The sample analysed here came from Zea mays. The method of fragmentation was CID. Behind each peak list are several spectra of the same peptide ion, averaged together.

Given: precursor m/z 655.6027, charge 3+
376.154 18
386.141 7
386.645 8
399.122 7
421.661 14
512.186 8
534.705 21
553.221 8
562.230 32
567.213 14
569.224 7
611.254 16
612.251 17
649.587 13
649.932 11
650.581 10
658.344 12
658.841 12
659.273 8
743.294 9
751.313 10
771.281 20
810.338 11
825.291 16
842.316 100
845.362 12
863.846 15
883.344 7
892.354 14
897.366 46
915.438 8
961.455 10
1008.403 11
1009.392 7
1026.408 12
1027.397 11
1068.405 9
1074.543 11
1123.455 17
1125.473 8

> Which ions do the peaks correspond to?
399.122: y3 +C[Carbamidomethyl]GY; 567.213: y5 +PA; 810.338: y7 +DK; 897.366: y8 +S; 1026.408: y9 +E; 1123.455: y10 +P; 562.230: y10++; 845.362: y15++; 512.186: b4; 611.254: b5 +V; 771.281: b6 +C[Carbamidomethyl]; 386.141: b6++; 842.316: b7 +A; 421.661: b7++; 1068.405: b9 +PE; 534.705: b9++; 863.846: b15++; 892.354: b16++ +G; 1008.403: y9-H2O; 1009.392: y9-NH3; 553.221: y10-H2O++; 569.224: b10-H2O++; 883.344: b16-H2O++; 743.294: a6; 649.587: prec-H2O+++; 649.932: prec-H2O+++ isotope; 1027.397: y9 isotope

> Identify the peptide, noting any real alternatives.
C[Carbamidomethyl]DVHVC[Carbamidomethyl]APESDKPAC[Carbamidomethyl]GY, 99%

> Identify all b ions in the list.
b4, b5, b6, b7, b9, b15 and b16.

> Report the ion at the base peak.
m/z 842.316 = b7; the first 7 residues (CDVHVCA), charge 1+.

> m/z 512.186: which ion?
m/z 512.186 = b4; the first 4 residues (CDVH), charge 1+.